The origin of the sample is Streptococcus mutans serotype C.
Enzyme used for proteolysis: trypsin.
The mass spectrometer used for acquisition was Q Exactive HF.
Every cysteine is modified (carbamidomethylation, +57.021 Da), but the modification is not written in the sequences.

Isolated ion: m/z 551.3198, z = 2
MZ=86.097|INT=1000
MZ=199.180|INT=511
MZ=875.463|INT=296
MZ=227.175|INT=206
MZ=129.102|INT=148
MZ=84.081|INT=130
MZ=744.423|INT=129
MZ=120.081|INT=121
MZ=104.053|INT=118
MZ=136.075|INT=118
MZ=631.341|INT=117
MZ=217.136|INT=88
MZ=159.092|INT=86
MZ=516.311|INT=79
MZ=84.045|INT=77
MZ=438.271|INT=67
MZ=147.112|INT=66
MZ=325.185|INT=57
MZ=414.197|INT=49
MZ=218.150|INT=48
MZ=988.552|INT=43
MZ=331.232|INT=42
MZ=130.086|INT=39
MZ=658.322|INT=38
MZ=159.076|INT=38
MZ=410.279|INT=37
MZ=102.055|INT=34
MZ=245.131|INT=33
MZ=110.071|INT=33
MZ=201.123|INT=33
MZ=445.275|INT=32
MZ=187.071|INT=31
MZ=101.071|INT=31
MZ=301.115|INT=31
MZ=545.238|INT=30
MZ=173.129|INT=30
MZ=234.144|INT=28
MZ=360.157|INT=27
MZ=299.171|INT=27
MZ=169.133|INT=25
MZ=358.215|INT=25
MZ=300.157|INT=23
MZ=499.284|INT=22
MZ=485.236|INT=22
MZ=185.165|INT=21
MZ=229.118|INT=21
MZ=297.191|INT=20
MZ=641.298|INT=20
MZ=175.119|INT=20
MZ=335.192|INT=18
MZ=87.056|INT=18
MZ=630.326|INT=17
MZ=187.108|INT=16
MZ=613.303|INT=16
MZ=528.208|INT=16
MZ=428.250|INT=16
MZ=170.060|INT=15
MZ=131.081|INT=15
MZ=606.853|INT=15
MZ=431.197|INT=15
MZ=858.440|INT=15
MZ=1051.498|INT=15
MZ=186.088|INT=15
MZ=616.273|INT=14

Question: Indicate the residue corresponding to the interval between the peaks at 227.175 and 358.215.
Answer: The gap equals 131.040 and corresponds to methionine (M), which has a residue mass of 131.040.

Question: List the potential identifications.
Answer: IIMLDANLAK
How sure: firm

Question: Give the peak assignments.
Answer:
147.112: y1
218.150: y2
331.232: y3
445.275: y4
516.311: y5
631.341: y6
744.423: y7
875.463: y8
988.552: y9
227.175: b2
358.215: b3
129.102: y1-H2O
130.086: y1-NH3
201.123: y2-NH3
428.250: y4-NH3
499.284: y5-NH3
858.440: y8-NH3
199.180: a2
159.076: int DA-CO
186.088: int AN
187.071: int DA
217.136: int IM-CO
229.118: int LD
245.131: int IM
299.171: int ANL
300.157: int LDA
301.115: int DAN
360.157: int MLD
414.197: int LDAN
431.197: int MLDA
84.081: K-NH3 immonium
86.097: L/I immonium
87.056: N immonium
104.053: M immonium